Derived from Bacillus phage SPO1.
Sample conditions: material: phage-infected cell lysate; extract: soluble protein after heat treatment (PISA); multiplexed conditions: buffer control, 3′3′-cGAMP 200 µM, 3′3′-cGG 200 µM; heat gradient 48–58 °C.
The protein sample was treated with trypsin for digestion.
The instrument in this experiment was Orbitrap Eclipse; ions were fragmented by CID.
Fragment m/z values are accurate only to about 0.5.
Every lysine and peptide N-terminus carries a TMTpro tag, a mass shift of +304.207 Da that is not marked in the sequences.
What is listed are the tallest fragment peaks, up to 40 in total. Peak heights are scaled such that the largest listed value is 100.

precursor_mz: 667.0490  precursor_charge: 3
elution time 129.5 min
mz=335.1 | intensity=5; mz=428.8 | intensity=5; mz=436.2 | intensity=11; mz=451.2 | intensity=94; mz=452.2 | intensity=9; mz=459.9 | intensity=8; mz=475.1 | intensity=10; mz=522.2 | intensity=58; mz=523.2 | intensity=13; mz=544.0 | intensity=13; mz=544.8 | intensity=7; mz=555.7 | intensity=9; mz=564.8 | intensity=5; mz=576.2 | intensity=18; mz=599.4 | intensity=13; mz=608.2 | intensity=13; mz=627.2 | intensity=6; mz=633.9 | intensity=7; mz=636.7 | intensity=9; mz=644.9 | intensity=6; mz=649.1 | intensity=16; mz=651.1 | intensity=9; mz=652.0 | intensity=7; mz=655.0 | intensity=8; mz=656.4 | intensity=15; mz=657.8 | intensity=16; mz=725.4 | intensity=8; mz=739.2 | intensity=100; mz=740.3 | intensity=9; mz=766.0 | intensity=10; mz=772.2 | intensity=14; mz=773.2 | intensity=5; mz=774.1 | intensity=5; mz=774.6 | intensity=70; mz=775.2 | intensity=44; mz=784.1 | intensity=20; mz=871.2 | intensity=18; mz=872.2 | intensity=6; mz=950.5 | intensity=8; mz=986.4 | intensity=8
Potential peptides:
- AVTPVVDTQDFAK [0.99]
Elemental formula: C78[13C]14H149N17[15N]4O27 | Matched intensity: 67% | Bonds covered: 10 of 12 | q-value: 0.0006 | Order not shown by the fragments: A1-V2, P4-V5
Labelled peaks:
ion	m/z
y1	451.2
y2	522.2
y3(2+)	335.1
y7(2+)	564.8
b2	475.1
b3	576.2
b5	772.2
b6(2+)	436.2
b7	986.4
b8(2+)	544.0
b9(2+)	608.2
b11(2+)	739.2
b12(2+)	774.6
y7-H2O(2+)	555.7
b9-H2O(2+)	599.4
b12-H2O(2+)	766.0
y1 13C	452.2
y2 13C	523.2
b5 13C	773.2